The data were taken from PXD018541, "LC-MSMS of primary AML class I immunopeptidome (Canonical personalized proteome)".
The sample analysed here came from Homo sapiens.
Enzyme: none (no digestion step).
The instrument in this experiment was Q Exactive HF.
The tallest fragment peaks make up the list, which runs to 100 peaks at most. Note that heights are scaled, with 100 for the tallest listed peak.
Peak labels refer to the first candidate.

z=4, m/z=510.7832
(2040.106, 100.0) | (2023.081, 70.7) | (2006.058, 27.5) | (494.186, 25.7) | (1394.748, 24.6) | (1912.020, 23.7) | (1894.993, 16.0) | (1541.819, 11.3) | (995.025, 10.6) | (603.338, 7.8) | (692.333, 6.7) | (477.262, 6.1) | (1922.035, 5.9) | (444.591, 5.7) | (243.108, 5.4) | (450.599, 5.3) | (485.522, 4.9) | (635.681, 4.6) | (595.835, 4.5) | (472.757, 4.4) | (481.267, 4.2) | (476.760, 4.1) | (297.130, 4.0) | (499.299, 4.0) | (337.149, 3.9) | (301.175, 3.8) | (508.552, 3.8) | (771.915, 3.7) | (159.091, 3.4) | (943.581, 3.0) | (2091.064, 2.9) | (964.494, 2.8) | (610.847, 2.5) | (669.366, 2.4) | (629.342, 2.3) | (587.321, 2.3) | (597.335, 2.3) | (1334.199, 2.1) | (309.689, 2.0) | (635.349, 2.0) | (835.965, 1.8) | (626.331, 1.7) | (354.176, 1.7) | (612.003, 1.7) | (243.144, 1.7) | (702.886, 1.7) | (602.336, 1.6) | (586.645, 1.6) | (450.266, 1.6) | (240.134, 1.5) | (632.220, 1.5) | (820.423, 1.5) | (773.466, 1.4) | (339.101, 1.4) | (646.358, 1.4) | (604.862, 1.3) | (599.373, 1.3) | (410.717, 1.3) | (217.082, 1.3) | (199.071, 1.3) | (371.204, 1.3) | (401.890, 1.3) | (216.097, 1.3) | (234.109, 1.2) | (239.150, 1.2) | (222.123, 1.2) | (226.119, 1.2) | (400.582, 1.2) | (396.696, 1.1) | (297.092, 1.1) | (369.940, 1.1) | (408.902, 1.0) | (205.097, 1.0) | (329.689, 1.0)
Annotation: 2040.106 = precursor, 1394.748 = y13, 1912.020 = y17, 1894.993 = y17-NH3, 1541.819 = y14, 692.333 = y6, 595.835 = y11++, 499.299 = b4, 159.091 = W immonium, 964.494 = b9, 610.847 = b11++, 669.366 = y12++, 629.342 = b5-NH3, 587.321 = y11-NH3++, 354.176 = b3-NH3, 243.144 = b2, 602.336 = b11-NH3++, 450.266 = b12+++, 820.423 = y7, 646.358 = b5, 410.717 = y7++, 217.082 = y2-NH3, 371.204 = b3, 216.097 = y2-H2O, 234.109 = y2, 226.119 = b2-NH3
Proposed sequence: KNQKFGFGGKKKGSKWNT - almost certain, 99%
Chemical formula: C93H146N28O24
Explained intensity: 47%
Bond coverage: 11 of 17
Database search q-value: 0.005
Protein match: Probable rRNA-processing protein EBP2 (EBNA1BP2, Q99848)
Neutral mass: 2039.104 Da